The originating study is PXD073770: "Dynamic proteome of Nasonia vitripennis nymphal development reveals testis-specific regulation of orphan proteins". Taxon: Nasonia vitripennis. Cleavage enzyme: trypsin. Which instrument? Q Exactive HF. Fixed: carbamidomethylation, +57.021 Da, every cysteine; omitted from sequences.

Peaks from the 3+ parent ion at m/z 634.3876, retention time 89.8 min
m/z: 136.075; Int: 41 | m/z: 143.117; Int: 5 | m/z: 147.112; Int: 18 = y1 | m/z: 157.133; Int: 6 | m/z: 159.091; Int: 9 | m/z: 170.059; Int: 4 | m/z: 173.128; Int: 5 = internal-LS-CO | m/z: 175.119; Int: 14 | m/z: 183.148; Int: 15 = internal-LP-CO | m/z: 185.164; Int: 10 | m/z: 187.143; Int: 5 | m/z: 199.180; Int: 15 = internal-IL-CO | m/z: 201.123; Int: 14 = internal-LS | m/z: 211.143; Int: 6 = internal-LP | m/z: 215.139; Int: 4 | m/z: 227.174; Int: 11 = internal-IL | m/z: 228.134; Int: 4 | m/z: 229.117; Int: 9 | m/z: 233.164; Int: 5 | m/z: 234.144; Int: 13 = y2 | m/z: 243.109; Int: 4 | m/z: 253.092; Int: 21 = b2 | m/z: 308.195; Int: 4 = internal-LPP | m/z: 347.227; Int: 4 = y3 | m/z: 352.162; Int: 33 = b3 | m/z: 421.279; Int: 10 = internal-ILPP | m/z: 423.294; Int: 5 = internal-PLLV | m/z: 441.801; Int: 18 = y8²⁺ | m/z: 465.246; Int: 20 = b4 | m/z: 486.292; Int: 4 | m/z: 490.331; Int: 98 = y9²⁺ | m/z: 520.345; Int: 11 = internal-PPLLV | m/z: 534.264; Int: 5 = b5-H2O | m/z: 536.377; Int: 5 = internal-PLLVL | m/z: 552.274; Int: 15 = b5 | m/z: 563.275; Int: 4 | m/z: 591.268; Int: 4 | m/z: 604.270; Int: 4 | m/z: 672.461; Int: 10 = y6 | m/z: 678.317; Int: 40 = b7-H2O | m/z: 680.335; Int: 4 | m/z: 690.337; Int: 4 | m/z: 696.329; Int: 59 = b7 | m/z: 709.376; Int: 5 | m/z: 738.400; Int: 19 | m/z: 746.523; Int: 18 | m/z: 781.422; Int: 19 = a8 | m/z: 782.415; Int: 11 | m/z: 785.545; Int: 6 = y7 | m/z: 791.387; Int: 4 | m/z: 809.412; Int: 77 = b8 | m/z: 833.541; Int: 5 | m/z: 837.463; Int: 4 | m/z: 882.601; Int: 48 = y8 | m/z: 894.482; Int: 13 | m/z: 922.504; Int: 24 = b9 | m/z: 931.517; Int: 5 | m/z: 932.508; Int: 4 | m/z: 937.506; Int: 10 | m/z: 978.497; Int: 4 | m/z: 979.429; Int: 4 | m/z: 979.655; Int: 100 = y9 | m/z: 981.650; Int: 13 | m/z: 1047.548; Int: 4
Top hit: DHVLSSGILPPLLVLLSK
Confidence: secure
Next best: none
Mods: none
Formula: C89H153N21O24
Calculated mass: 1900.1397 Da
Precursor error: +0.6 ppm
Share of listed intensity explained: 73%
Organism: Nasonia vitripennis
Measured neutral mass: 1900.141 Da
Residues the ladder does not order: D1-H2, S6-G7, L13-L15